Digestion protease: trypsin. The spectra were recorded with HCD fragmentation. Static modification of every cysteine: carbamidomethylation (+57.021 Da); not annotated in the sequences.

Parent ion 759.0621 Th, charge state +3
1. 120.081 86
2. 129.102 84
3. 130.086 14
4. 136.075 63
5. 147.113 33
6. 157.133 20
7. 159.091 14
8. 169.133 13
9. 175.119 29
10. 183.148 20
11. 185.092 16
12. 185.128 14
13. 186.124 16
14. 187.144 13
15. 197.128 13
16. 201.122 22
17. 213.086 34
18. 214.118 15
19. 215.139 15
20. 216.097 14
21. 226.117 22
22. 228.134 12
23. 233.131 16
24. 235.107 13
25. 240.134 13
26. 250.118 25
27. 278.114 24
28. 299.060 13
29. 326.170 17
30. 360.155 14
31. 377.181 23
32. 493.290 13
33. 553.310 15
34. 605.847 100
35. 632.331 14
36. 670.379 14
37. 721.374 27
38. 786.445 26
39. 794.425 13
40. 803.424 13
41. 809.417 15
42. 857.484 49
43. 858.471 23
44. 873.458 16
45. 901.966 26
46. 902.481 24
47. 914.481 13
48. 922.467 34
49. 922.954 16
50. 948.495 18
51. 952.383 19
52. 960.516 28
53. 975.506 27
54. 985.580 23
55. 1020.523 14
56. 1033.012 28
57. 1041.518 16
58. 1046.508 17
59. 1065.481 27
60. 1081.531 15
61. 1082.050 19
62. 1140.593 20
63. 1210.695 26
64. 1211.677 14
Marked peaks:
| m/z | ion |
|---|---|
| 120.08 | imm F |
| 136.08 | imm Y |
| 175.12 | y1 |
| 183.15 | a2 |
| 185.09 | int(PD-CO) |
| 213.09 | int(PD) |
| 216.10 | int(SQ) |
| 226.12 | int(PQ) |
| 235.11 | int(FS) |
| 326.17 | b3 |
| 360.16 | int(PDF) |
| 493.29 | y9 2+ |
| 605.85 | y11 2+ |
| 786.45 | y7 |
| 794.43 | y14 2+ |
| 857.48 | y8 |
| 858.47 | y15 2+ |
| 901.97 | y16 2+ |
| 975.51 | y17 2+ |
| 985.58 | y9 |
| 1033.01 | y18 2+ |
| 1065.48 | b9 |
| 1081.53 | y19 2+ |
| 1210.70 | y11 |
Best candidate: LPDFSQYVDPQKANADVVLR
Estimated confidence: firm, 99%
PTMs: none
Chemical formula: C102H159N27O32
Calculated monoisotopic mass: 2274.1644 Da
Backbone bonds with an ion: 11 of 19
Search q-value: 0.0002
Precursor neutral mass: 2274.164 Da